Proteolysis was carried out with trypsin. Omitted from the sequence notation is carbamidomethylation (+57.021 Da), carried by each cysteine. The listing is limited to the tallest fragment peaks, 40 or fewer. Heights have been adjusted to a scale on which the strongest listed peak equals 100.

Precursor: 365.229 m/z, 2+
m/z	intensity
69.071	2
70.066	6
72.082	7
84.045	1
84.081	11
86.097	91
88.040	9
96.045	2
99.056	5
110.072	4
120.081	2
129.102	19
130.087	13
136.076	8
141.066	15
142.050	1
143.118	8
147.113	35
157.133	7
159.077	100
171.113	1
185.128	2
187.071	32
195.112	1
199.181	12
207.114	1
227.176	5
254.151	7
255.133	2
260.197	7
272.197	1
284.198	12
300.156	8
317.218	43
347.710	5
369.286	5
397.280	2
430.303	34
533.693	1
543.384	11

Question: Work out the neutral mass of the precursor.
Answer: A neutral mass of 728.443 Da follows from (m/z − 1.00728) × 2.

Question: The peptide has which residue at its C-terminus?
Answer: Residue: lysine (K).

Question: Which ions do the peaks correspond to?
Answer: 147.113 y1 | 260.197 y2 | 317.218 y3 | 430.303 y4 | 543.384 y5 | 272.197 y5 2+ | 187.071 b2 | 300.156 b3 | 129.102 y1-H2O | 130.087 y1-NH3 | 88.040 a1 | 159.077 a2 | 143.118 internal-IG-CO | 157.133 internal-AL-CO | 171.113 internal-IG | 185.128 internal-AL | 199.181 internal-LI-CO | 227.176 internal-LI | 284.198 internal-LIG | 397.280 internal-LIGI | 84.081 imm K-NH3 | 86.097 imm L/I

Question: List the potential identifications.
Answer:
* DALIGIK (prob. 95%)